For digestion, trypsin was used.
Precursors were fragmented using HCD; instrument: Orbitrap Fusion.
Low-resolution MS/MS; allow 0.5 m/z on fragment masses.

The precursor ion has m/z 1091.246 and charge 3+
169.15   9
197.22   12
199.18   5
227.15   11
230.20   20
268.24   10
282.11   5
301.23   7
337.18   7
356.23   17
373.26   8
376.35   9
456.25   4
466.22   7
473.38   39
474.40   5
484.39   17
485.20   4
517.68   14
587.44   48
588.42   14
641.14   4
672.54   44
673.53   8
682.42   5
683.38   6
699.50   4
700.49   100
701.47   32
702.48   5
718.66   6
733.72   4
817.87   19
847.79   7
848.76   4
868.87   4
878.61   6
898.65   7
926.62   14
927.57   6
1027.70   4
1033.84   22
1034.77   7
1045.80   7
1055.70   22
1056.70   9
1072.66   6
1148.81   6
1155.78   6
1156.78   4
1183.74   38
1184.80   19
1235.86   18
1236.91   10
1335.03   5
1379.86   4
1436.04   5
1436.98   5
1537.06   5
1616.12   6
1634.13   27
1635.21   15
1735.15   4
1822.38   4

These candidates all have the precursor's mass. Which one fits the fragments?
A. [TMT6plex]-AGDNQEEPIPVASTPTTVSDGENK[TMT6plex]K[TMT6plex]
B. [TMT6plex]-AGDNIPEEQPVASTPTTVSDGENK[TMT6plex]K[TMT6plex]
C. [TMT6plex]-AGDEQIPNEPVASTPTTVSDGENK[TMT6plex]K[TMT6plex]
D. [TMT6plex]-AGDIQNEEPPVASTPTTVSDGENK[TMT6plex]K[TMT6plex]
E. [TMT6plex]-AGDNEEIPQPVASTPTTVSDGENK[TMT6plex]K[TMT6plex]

B.

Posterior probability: 0.99
Fragment annotation: b(5) 700.49, b(4) 587.44, a(5) 672.54, b(3) 473.38, b(9) 1183.74, b(5) M+1 701.47, y(11) 1634.13, b(8) 1055.70, y(5) 1033.84, y(11) 2+ 817.87, b(9) M+1 1184.80, y(7) 1235.86, y(11) M+1 1635.21, b(4) M+1 588.42, y(5) 2+ 517.68, b(7) 926.62, y(7) M+1 1236.91, y(1) 376.35, b(8) M+1 1056.70, b(1) 301.23, y(5) M+1 1034.77, y(3) 847.79, a(7) 898.65, b(7) M+1 927.57, y(9) 2+ 718.66, y(6) 1148.81, y(11)-H2O 1616.12, a(9) 1155.78, y(9) 1436.04, b(3) M+1 474.40, b(5)-H2O 682.42, y(10) 1537.06, y(9) M+1 1436.98, a(8) 1027.70, b(11) 1379.86, y(12) 1735.15, y(3) M+1 848.76, y(2) 733.72